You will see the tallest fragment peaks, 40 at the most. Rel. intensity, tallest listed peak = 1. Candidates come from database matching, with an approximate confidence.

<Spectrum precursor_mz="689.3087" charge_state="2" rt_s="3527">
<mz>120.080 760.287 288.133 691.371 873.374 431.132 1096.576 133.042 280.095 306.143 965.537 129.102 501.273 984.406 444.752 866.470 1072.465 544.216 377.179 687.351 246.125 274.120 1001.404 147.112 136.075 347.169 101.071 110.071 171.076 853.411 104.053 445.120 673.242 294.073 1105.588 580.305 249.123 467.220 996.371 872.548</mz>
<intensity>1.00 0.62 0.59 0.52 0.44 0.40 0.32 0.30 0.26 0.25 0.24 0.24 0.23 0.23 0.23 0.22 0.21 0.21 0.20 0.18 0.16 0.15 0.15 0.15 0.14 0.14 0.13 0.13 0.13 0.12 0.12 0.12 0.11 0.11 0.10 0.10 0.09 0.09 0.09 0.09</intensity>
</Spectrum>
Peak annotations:
294.073,y2
431.132,y3
544.216,y4
760.287,y6
873.374,y7
1072.465,y9
306.143,b3
377.179,b4
984.406,y8-NH3
288.133,b3-H2O
249.123,internal-TF
347.169,internal-FAQ
467.220,internal-SELH
101.071,immonium Q
110.071,immonium H
120.080,immonium F
133.042,immonium C(cam)
Best candidate: GTFAQLSELHC[+57.0215]D [very high]
Modified residues: carbamidomethylation on C11
Formula: C58H88N16O21S
Monoisotopic mass: 1376.6031 Da
Bonds covered: 7 of 11
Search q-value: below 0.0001
Observed mass: 1376.603 Da
Order taken from the database: G1-F3, S7-E8, C11-D12

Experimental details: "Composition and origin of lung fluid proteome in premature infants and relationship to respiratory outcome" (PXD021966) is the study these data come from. The sample was taken from Homo sapiens. Global proteomics of tracheal aspirate and plasma from intubated extremely premature infants with lung injury, to find the composition and origin of lung fluid proteins and candidate biomarkers of later respiratory outcome. This deposit contains tracheal aspirate and plasma runs from different infants. Recorded for this sample: material: tracheal aspirate; clinical group: intubated premature infant with lung injury. enzyme=trypsin. Fragment spectra were generated by HCD and measured on Q Exactive.